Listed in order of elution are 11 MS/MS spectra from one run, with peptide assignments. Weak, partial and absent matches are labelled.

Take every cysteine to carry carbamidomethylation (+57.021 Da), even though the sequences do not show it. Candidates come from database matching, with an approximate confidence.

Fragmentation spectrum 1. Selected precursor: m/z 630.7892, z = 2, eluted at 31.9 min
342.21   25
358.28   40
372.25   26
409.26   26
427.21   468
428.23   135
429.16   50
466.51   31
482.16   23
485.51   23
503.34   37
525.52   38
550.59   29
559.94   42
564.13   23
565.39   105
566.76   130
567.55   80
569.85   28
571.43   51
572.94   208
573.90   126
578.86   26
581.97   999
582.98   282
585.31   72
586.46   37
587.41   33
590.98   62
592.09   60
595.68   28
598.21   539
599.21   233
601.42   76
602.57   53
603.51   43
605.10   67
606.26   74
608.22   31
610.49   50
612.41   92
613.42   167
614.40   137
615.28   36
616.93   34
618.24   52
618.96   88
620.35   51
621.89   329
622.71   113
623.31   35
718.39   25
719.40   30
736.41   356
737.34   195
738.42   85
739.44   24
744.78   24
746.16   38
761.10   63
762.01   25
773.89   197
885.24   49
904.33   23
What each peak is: {"736.41": "y7", "427.21": "b4-H3PO4", "581.97": "precursor-H3PO4++", "621.89": "precursor-H2O++", "737.34": "y7 M+1"}
Sequence: RNSS[Phospho]PPPSPNK [low] / RNS[Phospho]SPPPSPNK [very low]
Organism: Mus musculus

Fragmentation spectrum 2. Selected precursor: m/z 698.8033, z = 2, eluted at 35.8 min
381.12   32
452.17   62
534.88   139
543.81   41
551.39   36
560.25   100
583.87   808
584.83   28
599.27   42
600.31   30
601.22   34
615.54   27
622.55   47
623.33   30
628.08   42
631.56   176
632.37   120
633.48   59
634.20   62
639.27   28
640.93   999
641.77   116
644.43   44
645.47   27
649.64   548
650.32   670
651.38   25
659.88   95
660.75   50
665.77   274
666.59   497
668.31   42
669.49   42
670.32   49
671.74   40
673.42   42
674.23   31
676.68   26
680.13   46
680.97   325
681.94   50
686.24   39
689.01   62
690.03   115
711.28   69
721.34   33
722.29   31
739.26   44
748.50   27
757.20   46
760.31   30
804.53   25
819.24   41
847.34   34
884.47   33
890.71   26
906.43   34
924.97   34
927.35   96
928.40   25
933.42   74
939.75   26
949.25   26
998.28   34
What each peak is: {"560.25": "y6", "631.56": "y7 +A", "760.31": "y8 +E", "927.35": "y9 +S[Phospho]", "583.87": "y12++ +PAA", "534.88": "y12-H3PO4++", "381.12": "b4-H2O", "452.17": "b5-H2O", "668.31": "b7-H3PO4", "739.26": "b8-H3PO4", "819.24": "b8-H2O", "649.64": "precursor-H3PO4++", "690.03": "precursor-H2O++", "928.40": "y9 M+1"}
Sequence: ETPAAS[Phospho]EAPSSAAK [low] / ETPAASEAPS[Phospho]SAAK [very low] / ETPAASEAPSS[Phospho]AAK [very low]
Organism: Mus musculus

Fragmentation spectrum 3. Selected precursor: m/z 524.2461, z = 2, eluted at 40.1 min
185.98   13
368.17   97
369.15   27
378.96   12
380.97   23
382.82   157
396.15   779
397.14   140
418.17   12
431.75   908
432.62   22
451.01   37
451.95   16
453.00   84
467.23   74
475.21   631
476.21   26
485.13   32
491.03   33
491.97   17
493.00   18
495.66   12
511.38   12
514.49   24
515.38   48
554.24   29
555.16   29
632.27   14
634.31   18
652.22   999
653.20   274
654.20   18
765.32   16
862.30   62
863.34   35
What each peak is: {"555.16": "y5", "652.22": "y6 +P", "862.30": "y8 +PL", "431.75": "y8++", "467.23": "y9++ +A", "185.98": "b3 +GGA", "396.15": "b5 +PL", "554.24": "y6-H3PO4", "382.82": "y8-H3PO4++", "368.17": "a5", "475.21": "precursor-H3PO4++", "515.38": "precursor-H2O++", "397.14": "b5 M+1", "653.20": "y6 M+1", "863.34": "y8 M+1"}
Sequence: GGAPLPPSGS[Phospho]K [moderate] / GGAPLPPS[Phospho]GSK [very low]
Organism: Mus musculus

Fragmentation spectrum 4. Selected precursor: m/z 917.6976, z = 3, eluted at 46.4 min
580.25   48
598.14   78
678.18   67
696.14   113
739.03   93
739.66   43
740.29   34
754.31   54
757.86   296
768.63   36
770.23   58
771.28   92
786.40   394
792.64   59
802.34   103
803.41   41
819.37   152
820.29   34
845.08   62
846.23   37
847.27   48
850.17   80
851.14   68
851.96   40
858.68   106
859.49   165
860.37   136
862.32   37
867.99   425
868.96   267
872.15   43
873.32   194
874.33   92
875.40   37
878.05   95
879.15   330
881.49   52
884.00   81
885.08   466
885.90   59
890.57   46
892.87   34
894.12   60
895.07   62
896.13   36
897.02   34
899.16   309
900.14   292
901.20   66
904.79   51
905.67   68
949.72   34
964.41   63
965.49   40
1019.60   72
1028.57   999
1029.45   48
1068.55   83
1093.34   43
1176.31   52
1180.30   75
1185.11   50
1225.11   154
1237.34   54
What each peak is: {"862.32": "y8", "757.86": "y14++", "786.40": "y15++ +G", "850.17": "y16++ +Q", "879.15": "y17++ +G", "1028.57": "y20++ +PDS", "1185.11": "y23++ +PSE", "696.14": "b6", "1180.30": "b11", "1237.34": "b12 +G", "678.18": "b6-H2O", "885.08": "precursor-H3PO4+++"}
Sequence: NST[Phospho]PSEPDSGQGPPAEEEEGEEEAAK [low] / NS[Phospho]TPSEPDSGQGPPAEEEEGEEEAAK [very low] / NSTPS[Phospho]EPDSGQGPPAEEEEGEEEAAK [very low]
Organism: Mus musculus

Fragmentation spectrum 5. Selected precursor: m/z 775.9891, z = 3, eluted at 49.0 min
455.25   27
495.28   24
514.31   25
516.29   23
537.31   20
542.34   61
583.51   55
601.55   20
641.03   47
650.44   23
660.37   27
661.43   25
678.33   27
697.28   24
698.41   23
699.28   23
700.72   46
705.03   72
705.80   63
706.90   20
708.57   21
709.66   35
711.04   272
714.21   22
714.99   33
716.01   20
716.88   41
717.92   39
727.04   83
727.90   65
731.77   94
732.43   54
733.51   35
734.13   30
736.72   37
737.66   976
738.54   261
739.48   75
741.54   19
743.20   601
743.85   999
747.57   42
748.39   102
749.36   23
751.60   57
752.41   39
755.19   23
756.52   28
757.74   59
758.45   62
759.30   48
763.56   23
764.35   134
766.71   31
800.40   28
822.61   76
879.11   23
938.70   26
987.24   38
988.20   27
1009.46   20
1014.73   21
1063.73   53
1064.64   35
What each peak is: {"455.25": "y4", "1009.46": "y9", "764.35": "b12++", "743.20": "precursor-H3PO4+++"}
Sequence: QEES[Phospho]ES[Phospho]PVDRPLTENPPNK [high]
Molecular formula: C90H146N26O42P2 | Organism: Mus musculus

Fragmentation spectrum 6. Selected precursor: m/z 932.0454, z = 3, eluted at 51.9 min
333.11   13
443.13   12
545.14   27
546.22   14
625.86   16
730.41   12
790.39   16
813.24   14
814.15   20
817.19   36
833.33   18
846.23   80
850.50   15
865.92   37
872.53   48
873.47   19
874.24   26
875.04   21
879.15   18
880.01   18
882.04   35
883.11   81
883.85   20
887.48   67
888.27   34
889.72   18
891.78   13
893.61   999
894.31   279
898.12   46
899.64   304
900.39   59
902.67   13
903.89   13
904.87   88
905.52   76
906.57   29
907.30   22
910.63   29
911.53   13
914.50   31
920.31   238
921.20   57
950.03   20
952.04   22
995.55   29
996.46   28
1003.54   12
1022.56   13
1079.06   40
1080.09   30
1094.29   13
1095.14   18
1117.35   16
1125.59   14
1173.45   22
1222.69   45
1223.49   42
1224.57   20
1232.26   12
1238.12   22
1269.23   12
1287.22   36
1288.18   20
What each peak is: {"545.14": "y5", "952.04": "y17++", "995.55": "y18++ +S", "1079.06": "y19++ +S[Phospho]", "817.19": "y21+++ +YE", "846.23": "y22+++ +S", "914.50": "y16-H2O++", "883.11": "y23-H2O+++", "874.24": "b7-H2O", "899.64": "precursor-H3PO4+++"}
Sequence: EESYES[Phospho]SGEHESLTM[Oxidation]ESLKPDEGK [low] / EES[Phospho]YESSGEHESLTM[Oxidation]ESLKPDEGK [very low] / EESYESS[Phospho]GEHESLTM[Oxidation]ESLKPDEGK [very low] / EESY[Phospho]ESSGEHESLTM[Oxidation]ESLKPDEGK [very low]
Organism: Mus musculus

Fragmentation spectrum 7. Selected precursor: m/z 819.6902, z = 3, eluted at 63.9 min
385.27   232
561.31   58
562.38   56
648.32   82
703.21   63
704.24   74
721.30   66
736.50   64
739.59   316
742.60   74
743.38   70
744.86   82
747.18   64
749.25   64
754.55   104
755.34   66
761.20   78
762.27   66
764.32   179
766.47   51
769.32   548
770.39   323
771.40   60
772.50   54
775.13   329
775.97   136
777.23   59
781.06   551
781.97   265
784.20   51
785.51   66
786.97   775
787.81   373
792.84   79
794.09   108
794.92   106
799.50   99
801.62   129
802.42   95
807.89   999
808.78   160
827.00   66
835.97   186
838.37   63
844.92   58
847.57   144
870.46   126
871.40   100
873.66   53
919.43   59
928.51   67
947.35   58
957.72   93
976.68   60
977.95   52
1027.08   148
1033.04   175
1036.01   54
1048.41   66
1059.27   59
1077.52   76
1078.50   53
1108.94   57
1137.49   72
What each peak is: {"769.32": "y7", "385.27": "y7++", "870.46": "y8 +T", "847.57": "y15++", "1036.01": "y18++ +S[Phospho]PI", "764.32": "b7", "1027.08": "y18-H2O++", "835.97": "b15-H2O++", "786.97": "precursor-H3PO4+++", "770.39": "y7 M+1"}
Sequence: DVATS[Phospho]PIS[Phospho]PTENNTTPPDALTR [very low] / DVATS[Phospho]PISPT[Phospho]ENNTTPPDALTR [very low] / DVATS[Phospho]PISPTENNT[Phospho]TPPDALTR [very low]

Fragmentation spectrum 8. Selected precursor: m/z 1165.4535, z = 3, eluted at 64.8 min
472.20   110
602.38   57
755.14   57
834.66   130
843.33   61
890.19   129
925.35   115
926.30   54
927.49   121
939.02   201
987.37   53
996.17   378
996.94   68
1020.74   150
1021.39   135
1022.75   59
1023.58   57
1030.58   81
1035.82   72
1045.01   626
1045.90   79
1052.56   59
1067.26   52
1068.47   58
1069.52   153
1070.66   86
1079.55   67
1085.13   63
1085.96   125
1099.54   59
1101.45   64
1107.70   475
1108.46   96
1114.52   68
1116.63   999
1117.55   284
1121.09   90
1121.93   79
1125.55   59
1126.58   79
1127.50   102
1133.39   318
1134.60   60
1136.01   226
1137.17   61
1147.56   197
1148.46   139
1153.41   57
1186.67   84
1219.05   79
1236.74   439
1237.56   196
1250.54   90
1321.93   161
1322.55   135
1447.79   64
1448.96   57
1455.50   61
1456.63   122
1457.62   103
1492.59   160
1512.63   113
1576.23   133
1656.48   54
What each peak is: {"472.20": "y4", "843.33": "y7 +ELE", "1069.52": "y9 +PE", "1250.54": "y10 +T[Phospho]", "834.66": "y13++ +CEQ", "927.49": "y15++ +GE", "1020.74": "y17++ +GE", "1085.13": "y18++ +E", "1236.74": "y21++ +TTT", "1321.93": "y23++ +GI", "1492.59": "y26++ +PDE", "1455.50": "b14", "1512.63": "b15 +G", "1447.79": "b26++", "1052.56": "y9-NH3", "1035.82": "y18-H3PO4++", "1126.58": "y19-H2O++", "755.14": "b8-H3PO4", "925.35": "b10-H3PO4", "1127.50": "b12-H3PO4", "926.30": "b10-H3PO4 M+1", "1070.66": "y9 M+1"}
Sequence: GSAES[Phospho]PDEGITTTEGEGECEQT[Phospho]PEELEPVEK [moderate] / GS[Phospho]AESPDEGITTTEGEGECEQT[Phospho]PEELEPVEK [very low]
Organism: Mus musculus

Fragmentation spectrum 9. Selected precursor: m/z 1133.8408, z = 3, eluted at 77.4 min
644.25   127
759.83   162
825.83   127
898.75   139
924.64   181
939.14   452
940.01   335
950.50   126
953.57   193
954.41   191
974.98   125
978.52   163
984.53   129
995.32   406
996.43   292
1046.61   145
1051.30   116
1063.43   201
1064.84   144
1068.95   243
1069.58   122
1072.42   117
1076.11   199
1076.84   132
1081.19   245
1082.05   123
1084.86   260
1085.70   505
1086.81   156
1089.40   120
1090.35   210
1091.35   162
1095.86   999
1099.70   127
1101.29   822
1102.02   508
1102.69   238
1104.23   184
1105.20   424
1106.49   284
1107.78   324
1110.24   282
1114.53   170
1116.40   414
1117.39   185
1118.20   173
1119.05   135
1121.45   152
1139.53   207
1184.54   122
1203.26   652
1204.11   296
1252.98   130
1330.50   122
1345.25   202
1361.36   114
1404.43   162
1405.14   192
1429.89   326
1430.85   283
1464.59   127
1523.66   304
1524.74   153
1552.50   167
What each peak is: {"1464.59": "y12", "825.83": "y14++ +VS", "1090.35": "y19++", "1203.26": "y21++ +QP", "1252.98": "y22++ +V", "995.32": "b9", "1523.66": "b14", "1102.69": "b20++", "1345.25": "b24++", "1552.50": "y14-H3PO4", "1106.49": "b10-NH3", "939.14": "y8 or y16++", "1101.29": "precursor-H3PO4+++", "996.43": "b9 M+1", "1524.74": "b14 M+1"}
Sequence: ELLEEGPQVQPSSEPEVSS[Phospho]TQEDLFDQSSK [very low] / ELLEEGPQVQPSSEPEVS[Phospho]STQEDLFDQSSK [very low] / ELLEEGPQVQPSSEPEVSSTQEDLFDQS[Phospho]SK [very low] / ELLEEGPQVQPSSEPEVSSTQEDLFDQSS[Phospho]K [very low]

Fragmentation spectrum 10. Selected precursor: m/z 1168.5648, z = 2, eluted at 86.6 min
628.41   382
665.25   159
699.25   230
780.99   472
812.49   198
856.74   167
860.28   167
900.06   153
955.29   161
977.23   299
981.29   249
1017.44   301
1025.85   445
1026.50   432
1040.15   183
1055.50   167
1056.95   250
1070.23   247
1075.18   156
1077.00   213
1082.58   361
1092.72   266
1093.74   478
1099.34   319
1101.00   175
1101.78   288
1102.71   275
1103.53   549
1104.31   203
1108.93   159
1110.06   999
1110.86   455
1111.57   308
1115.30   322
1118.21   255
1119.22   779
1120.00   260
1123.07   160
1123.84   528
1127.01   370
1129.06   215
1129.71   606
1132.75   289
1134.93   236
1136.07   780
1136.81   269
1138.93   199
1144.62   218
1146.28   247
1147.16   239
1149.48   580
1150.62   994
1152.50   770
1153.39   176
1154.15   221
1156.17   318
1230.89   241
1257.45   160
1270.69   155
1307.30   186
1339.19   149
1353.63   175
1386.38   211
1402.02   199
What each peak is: {"699.25": "y7", "812.49": "y8 +L", "1353.63": "y13", "1025.85": "y20++", "1082.58": "y21++ +L", "1118.21": "y22++ +A", "628.41": "y6 or b7", "1119.22": "precursor-H3PO4++"}
Sequence: TALPTSGS[Phospho]STGELELLAGEVPAR [very low] / TALPTSGSS[Phospho]TGELELLAGEVPAR [very low] / TALPTS[Phospho]GSSTGELELLAGEVPAR [very low] / TALPTSGSST[Phospho]GELELLAGEVPAR [very low]

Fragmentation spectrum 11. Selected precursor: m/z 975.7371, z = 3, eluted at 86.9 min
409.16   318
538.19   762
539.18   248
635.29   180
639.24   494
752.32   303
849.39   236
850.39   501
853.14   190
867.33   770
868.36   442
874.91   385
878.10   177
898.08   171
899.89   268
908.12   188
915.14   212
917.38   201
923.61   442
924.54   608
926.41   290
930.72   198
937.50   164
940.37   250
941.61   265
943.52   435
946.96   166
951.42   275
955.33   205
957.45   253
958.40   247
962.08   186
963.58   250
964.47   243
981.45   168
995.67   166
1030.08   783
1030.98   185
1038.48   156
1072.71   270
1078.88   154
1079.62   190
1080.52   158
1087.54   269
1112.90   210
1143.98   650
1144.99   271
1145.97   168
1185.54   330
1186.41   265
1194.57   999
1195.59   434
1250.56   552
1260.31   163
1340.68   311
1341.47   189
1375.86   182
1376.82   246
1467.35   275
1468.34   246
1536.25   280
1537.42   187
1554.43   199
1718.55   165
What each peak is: {"409.16": "y3 +YAR", "538.19": "y4 +E", "639.24": "y5 +T", "752.32": "y6 +L", "867.33": "y7 +D", "1079.62": "y9 +VL", "1467.35": "b12", "1554.43": "b13 +S", "923.61": "b15++ +YE", "1030.08": "b17++ +VL", "1087.54": "b18++ +D", "1143.98": "b19++ +L", "1194.57": "b20++ +T", "1340.68": "b22++ +EY", "1375.86": "b23++ +A", "849.39": "y7-H2O", "850.39": "b14-H2O++", "874.91": "b15-H3PO4++", "924.54": "b16-H3PO4++", "1038.48": "b18-H3PO4++", "1185.54": "b20-H2O++", "1260.31": "y20++ or y21-H3PO4++", "943.52": "precursor-H3PO4+++", "539.18": "y4 M+1", "868.36": "y7 M+1", "1080.52": "y9 M+1", "1468.34": "b12 M+1"}
Sequence: NPPPQDYES[Phospho]DDESYEVLDLTEYAR [moderate] / NPPPQDYESDDES[Phospho]YEVLDLTEYAR [very low] / NPPPQDY[Phospho]ESDDESYEVLDLTEYAR [very low]
Organism: Mus musculus

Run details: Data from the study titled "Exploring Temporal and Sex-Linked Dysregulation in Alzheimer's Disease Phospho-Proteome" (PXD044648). Sample from Mus musculus. Recorded for this sample: material: hippocampus; time: 9 months of age; extract: TiO2-enriched phosphopeptides. Enzyme: trypsin. How were the spectra acquired? On LTQ Orbitrap Elite, using CID. The fragment scans are low resolution (about ±0.5 m/z).